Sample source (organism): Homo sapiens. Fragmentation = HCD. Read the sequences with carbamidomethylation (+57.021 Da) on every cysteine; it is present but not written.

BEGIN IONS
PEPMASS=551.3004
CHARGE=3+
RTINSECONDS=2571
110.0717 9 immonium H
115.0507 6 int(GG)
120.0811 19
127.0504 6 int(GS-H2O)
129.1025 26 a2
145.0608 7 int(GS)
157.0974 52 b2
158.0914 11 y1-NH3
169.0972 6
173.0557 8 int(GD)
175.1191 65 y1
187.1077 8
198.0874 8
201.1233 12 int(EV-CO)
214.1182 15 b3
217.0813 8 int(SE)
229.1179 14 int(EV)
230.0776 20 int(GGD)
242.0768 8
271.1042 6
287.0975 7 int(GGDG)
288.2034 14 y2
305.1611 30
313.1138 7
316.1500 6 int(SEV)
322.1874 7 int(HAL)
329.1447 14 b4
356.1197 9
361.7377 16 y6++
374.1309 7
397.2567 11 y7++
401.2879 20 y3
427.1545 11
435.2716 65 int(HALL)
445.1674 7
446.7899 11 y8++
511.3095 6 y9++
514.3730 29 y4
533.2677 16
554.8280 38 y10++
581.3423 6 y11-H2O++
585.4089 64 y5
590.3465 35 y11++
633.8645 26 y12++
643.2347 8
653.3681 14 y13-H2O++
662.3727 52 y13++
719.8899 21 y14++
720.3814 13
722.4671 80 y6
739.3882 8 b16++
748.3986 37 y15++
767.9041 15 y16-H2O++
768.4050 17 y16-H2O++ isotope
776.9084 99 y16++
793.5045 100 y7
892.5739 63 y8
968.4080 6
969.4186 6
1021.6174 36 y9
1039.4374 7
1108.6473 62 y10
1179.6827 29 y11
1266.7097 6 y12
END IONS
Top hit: VGGDGSASEVAHALLLR [0.99]
Mods: none | Mass error: +6.3 ppm | Share of listed intensity explained: 88% | Bonds covered: 16 of 16 | From protein: Ceramide kinase-like protein (CERKL, Q49MI3) | Organism: Homo sapiens | Observed mass: 1650.879 Da | Order not shown by the fragments: none